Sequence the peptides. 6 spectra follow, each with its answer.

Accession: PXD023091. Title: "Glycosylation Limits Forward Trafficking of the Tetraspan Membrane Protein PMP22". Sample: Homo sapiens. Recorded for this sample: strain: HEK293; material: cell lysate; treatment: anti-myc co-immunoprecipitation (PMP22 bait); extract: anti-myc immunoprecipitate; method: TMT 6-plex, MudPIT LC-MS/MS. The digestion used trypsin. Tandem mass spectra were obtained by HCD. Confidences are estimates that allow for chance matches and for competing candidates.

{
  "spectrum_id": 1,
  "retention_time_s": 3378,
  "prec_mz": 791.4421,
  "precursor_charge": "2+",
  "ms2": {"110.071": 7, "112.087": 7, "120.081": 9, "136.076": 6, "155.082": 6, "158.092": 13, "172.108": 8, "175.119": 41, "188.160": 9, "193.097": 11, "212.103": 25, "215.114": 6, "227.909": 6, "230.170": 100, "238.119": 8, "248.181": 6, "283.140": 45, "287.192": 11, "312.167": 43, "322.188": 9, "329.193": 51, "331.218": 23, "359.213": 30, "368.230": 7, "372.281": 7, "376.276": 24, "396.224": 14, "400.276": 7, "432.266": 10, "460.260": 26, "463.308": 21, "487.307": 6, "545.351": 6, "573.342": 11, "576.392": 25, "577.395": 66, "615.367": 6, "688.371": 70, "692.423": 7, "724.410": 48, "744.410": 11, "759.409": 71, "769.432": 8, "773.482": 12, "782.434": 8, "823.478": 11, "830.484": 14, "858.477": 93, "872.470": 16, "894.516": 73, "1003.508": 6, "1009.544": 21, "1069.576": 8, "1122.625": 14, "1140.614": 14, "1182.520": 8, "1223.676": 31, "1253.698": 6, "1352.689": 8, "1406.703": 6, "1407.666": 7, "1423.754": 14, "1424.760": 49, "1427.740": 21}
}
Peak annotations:
y(1) +R	175.119
y(3) +PG	329.193
y(7)	724.410
y(8) +V	823.478
y(9) +A	894.516
y(10) +D	1009.544
y(11) +I	1122.625
y(12) +T	1223.676
b(1) +(tmt)-E	359.213
b(2) +T	460.260
b(3) +I	573.342
b(4) +D	688.371
b(5) +A	759.409
b(6) +V	858.477
b(8) +PN	1069.576
b(9) +A	1140.614
b(10) +I	1253.698
y(1)-NH3	158.092
y(2)-NH3	215.114
y(3)-NH3	312.167
a(1)	331.218
a(2)	432.266
a(3)	545.351
a(6)	830.484
prec-H2O 2+	782.434
PG internal	155.082
PN internal	212.103
PNA internal	283.140
PNAI internal	396.224
R-NH3 immonium	112.087
tag ion	230.170
Shortlist:
  (tmt)-ETIDAVPNAIPGR (0.99)

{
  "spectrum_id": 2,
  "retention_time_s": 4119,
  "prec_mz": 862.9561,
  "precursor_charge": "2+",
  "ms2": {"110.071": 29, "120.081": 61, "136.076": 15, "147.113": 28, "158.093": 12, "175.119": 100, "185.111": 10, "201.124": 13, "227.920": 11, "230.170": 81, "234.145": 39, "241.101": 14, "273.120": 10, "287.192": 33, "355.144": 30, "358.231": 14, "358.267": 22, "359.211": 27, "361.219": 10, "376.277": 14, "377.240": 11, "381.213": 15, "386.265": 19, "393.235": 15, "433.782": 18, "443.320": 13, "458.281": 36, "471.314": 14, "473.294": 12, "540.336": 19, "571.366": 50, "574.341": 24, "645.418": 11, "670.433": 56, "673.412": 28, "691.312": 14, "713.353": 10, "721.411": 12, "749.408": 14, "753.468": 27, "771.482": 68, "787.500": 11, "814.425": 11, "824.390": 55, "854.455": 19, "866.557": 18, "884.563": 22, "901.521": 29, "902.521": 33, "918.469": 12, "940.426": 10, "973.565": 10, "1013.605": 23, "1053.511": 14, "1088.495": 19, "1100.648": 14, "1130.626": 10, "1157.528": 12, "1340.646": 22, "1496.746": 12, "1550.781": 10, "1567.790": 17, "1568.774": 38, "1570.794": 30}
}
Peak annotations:
y(1) +R	175.119
y(8)	824.390
b(1) +(tmt)-G	287.192
b(2) +V	386.265
b(3) +S	473.294
b(4) +T	574.341
b(5) +V	673.412
b(7) +ID	901.521
b(10) +AAS	1130.626
b(14)	1550.781
y(1)-NH3	158.093
y(2)-NH3	273.120
a(2)	358.267
a(5)	645.418
F immonium	120.081
tag ion	230.170
b(7) iso1	902.521
Shortlist:
  (tmt)-GVSTVIDAASGTFDR (0.99)

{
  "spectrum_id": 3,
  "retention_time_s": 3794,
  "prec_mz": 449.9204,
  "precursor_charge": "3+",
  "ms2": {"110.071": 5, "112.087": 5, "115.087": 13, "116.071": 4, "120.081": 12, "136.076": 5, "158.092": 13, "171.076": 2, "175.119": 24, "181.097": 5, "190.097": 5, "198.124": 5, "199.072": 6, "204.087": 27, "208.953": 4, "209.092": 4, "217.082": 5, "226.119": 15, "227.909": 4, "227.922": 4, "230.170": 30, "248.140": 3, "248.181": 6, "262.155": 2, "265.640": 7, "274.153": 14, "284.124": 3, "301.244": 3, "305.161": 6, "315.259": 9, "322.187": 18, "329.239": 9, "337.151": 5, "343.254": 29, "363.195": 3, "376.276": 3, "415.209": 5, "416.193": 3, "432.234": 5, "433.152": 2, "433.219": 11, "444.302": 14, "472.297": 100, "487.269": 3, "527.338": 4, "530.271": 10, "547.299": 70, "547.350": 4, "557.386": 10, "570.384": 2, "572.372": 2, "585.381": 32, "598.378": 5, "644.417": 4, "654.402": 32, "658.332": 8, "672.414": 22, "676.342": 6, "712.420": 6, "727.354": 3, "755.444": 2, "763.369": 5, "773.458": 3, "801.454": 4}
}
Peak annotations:
y(1) +R	175.119
y(2) +F	322.187
y(4) +PQ	547.299
y(4) 2+	274.153
y(5) +E	676.342
y(6) +S	763.369
b(1) +(tmt)-L	343.254
b(2) +E	472.297
b(3) +L	585.381
b(4) +S	672.414
b(5) +E	801.454
y(1)-NH3	158.092
y(2)-NH3	305.161
y(3)-H2O	432.234
y(3)-NH3	433.219
y(4)-NH3	530.271
y(4)-NH3 2+	265.640
y(5)-H2O	658.332
b(4)-H2O	654.402
a(1)	315.259
a(2)	444.302
a(3)	557.386
a(4)	644.417
a(5)	773.458
PQ-CO internal	198.124
SE-H2O internal	199.072
SE internal	217.082
PQ internal	226.119
R-NH3 immonium	112.087
F immonium	120.081
tag ion	230.170
Shortlist:
  (tmt)-LELSEPQFR (0.99)

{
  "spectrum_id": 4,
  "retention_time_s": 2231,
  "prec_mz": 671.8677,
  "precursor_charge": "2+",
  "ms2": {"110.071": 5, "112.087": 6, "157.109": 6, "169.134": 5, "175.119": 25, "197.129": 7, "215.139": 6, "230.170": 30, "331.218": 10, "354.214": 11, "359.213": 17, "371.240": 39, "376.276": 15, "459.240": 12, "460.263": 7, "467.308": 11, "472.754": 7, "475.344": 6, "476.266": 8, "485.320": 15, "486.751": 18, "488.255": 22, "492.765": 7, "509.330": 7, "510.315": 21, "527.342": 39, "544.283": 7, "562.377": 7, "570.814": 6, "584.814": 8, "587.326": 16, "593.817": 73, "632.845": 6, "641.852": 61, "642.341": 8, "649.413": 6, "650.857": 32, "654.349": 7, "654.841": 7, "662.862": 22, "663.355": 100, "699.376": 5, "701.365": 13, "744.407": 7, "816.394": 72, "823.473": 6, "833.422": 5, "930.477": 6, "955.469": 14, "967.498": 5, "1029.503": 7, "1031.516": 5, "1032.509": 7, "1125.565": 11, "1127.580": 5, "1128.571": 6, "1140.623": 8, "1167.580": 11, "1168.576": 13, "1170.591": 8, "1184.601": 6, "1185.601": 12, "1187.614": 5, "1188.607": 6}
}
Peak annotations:
y(1) +R	175.119
y(3) +PV	371.240
y(4) +R	527.342
y(8) 2+	492.765
b(1) +(tmt)-E	359.213
b(2) +E	488.255
b(3) +V	587.326
b(4) +N	701.365
b(5) +D	816.394
b(6) 2+ +R	486.751
b(8) 2+ +PV	584.814
y(1)-H2O	157.109
y(3)-NH3	354.214
y(4)-H2O	509.330
y(4)-NH3	510.315
y(8)-NH3	967.498
b(6)-NH3	955.469
a(1)	331.218
a(2)	460.263
prec-H2O 2+	662.862
prec-NH3 2+	663.355
PV-CO internal	169.134
PV internal	197.129
R-NH3 immonium	112.087
tag ion	230.170
Shortlist:
  (tmt)-EEVNDRPVR (0.99)

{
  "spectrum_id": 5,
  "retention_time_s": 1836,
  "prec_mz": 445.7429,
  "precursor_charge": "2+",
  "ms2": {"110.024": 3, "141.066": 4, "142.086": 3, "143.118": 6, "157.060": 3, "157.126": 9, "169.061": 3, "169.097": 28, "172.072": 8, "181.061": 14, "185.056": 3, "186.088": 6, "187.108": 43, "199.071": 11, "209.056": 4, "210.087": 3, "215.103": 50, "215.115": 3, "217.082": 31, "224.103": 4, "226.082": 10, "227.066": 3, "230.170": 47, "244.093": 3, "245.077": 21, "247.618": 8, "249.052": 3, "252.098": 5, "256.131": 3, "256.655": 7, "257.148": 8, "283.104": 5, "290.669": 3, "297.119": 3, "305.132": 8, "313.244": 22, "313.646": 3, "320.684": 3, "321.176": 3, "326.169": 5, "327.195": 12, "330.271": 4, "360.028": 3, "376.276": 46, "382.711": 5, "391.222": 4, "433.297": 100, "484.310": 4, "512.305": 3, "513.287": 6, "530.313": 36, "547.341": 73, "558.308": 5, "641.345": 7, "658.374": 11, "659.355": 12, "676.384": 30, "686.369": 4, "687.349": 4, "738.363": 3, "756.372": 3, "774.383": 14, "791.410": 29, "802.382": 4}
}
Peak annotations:
y(1) +K(tmt)	376.276
y(2) +G	433.297
y(4) +GG	547.341
y(5) +E	676.384
b(2) +(ac)-AT	215.103
y(4)-NH3	530.313
y(5)-H2O	658.374
y(5)-NH3	659.355
a(2)	187.108
GGG internal	172.072
EGG-H2O internal	226.082
EGG internal	244.093
tag ion	230.170
Shortlist:
  (ac)-ATEGGGK(tmt) (0.95)

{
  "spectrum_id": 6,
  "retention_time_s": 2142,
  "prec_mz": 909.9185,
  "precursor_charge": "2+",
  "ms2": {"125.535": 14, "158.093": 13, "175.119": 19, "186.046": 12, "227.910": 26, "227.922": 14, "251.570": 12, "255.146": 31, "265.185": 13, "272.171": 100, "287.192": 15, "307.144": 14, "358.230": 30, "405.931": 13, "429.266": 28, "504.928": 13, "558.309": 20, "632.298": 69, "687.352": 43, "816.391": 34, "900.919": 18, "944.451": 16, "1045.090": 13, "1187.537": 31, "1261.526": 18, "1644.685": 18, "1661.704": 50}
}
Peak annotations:
y(1) +R	175.119
y(2) +P	272.171
y(6)	632.298
y(11)	1261.526
b(1) +(tmt)-G	287.192
b(2) +A	358.230
b(3) +A	429.266
b(4) +E	558.309
b(5) +E	687.352
b(6) +E	816.391
b(7) +Q	944.451
b(9) +QD	1187.537
y(1)-NH3	158.093
y(2)-NH3	255.146
prec-H2O 2+	900.919
Shortlist:
  (tmt)-GAAEEEQQDSGSEPR (0.99)